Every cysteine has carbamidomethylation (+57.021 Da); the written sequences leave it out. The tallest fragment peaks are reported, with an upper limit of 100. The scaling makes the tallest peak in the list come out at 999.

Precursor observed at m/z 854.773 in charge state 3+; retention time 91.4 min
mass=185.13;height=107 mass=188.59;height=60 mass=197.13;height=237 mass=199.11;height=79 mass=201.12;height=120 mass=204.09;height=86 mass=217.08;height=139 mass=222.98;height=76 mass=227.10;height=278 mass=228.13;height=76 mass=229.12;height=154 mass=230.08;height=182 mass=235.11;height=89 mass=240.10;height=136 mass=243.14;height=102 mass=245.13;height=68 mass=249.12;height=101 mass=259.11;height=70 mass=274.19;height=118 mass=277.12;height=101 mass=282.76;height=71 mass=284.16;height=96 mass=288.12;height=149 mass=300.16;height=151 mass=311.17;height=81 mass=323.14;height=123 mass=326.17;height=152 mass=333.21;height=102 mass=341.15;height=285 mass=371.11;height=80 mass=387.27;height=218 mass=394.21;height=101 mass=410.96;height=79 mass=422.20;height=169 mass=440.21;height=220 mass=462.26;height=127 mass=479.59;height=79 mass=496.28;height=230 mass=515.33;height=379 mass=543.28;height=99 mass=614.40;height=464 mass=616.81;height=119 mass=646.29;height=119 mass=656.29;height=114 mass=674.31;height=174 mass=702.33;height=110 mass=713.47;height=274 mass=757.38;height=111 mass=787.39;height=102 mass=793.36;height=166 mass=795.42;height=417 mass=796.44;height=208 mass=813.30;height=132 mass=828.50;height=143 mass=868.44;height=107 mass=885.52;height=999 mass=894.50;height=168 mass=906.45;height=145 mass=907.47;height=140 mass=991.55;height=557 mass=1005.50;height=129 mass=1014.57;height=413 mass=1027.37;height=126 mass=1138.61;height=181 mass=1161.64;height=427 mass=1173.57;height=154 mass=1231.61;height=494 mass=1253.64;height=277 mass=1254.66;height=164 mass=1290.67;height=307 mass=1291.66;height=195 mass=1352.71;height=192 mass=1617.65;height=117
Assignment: LASSEEGIVSEAVEFEGDVVQIVR (prob. 0.99)
Molecular formula: C111H180N28O41
Theoretical neutral mass: 2561.2861 Da
Matched intensity: 39%
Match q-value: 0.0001
Measured neutral mass: 2561.297 Da
Peak identities: 885.52 (y8); 614.40 (y5); 1161.64 (y10); 795.42 (y14 2+); 1014.57 (y9); 515.33 (y4); 1290.67 (y11); 713.47 (y6); 387.27 (y3); 674.31 (b7); 1173.57 (b12); 300.16 (int(EGI)); 288.12 (int(SEA)); 828.50 (y7); 274.19 (y2); 656.29 (b7-H2O); 868.44 (b9-H2O); 185.13 (b2); 787.39 (b8)

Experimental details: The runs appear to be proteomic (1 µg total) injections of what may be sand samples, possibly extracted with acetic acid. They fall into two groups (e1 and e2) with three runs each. Cleaved with trypsin. Which fragmentation method? HCD.